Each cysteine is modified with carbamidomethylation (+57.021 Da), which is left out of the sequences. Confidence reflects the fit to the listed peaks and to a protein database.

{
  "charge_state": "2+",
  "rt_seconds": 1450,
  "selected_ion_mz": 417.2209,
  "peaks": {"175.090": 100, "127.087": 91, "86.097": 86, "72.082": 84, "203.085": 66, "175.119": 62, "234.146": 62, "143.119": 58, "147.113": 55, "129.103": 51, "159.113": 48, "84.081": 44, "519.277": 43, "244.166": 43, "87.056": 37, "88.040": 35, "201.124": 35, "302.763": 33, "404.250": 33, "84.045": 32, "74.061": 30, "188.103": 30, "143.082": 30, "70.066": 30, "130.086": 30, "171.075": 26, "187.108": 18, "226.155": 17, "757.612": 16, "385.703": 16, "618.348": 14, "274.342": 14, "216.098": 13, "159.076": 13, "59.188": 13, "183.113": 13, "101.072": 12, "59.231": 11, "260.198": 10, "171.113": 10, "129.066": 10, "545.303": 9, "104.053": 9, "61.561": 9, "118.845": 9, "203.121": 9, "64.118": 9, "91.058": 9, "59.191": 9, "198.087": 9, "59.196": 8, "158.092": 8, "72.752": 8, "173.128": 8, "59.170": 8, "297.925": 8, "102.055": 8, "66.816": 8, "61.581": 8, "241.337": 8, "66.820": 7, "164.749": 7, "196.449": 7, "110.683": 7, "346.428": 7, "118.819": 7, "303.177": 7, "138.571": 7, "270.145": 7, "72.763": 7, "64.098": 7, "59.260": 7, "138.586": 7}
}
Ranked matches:
#1 NTVDGISK: 0.98
Chemical formula: C34H60N10O14
Matched intensity: 38%
Cleavages seen: 5 of 7
Interpreted peaks:
y1 147.11
y2 234.15
y4 404.25
y5 519.28
y6 618.35
b2 216.10
y1-H2O 129.10
y1-NH3 130.09
b2-H2O 198.09
a1 87.06
a2 188.10
V immonium 72.08
T immonium 74.06
K-NH3 immonium 84.08
L/I immonium 86.10
D immonium 88.04

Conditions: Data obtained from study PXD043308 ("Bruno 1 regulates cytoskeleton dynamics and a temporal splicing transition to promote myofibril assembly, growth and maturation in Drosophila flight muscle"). Organism of origin: Drosophila melanogaster. Recorded for this sample: material: flight muscle. Protease used: trypsin. Acquisition details: instrument Q Exactive HF, fragmentation HCD.